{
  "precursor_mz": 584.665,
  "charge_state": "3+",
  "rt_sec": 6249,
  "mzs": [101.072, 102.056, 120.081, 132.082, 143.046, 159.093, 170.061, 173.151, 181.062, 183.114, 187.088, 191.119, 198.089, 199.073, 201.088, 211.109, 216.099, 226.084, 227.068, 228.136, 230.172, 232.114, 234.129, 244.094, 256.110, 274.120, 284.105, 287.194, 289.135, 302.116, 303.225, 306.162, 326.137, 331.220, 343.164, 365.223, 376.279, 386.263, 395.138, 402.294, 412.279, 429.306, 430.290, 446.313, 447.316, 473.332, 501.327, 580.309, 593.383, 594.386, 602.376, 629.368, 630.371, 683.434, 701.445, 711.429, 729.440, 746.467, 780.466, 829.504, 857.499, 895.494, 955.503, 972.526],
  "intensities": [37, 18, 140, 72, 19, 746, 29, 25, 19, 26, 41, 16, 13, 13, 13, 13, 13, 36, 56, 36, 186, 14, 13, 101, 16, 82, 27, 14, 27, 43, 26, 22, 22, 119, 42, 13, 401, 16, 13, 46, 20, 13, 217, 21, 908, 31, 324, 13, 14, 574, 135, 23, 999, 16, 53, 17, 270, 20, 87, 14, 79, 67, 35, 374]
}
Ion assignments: 101.072 (immonium Q); 102.056 (immonium E); 120.081 (immonium F); 159.093 (immonium W); 201.088 (int AE); 216.099 (int QD-CO); 228.136 (int VQ); 230.172 (tag ion); 244.094 (int QD); 274.120 (int DW-CO); 302.116 (int DW); 303.225 (a1+); 331.220 (b1+); 343.164 (int VQD); 376.279 (y1+); 402.294 (a2+); 412.279 (b2-H2O+); 429.306 (y2-H2O+); 430.290 (b2+); 447.316 (y2+); 473.332 (a3+); 501.327 (b3+); 594.386 (y3+); 602.376 (a4+); 630.371 (b4+); 701.445 (a5+); 711.429 (b5-H2O+); 729.440 (b5+); 780.466 (y4+); 829.504 (a6+); 857.499 (b6+); 895.494 (y5+); 955.503 (b7-NH3+); 972.526 (b7+)
Putative peptide: [TMT6plex]-TVAEVQDWFAK[TMT6plex]
Match confidence: very strong
Modifications: a TMT 6/10/11-plex tag on the N-terminus and a TMT 6/10/11-plex tag on K11; Formula: C76[13C]8H128N16[15N]2O22; Matched intensity: 90%; Bond coverage: 10 of 10; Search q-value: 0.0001; Source protein: Peptidoglycan-binding LysM (Dhaf_2242, B8FSR2); Taxon: Desulfitobacterium hafniense; Measured neutral mass: 1750.973 Da

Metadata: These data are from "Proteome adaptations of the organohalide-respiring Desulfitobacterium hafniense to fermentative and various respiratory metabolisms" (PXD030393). Sampled organism(s): Desulfitobacterium hafniense DCB-2. Peptides were generated by digestion with trypsin. MS2 spectra: HCD, acquired on Orbitrap Fusion Lumos.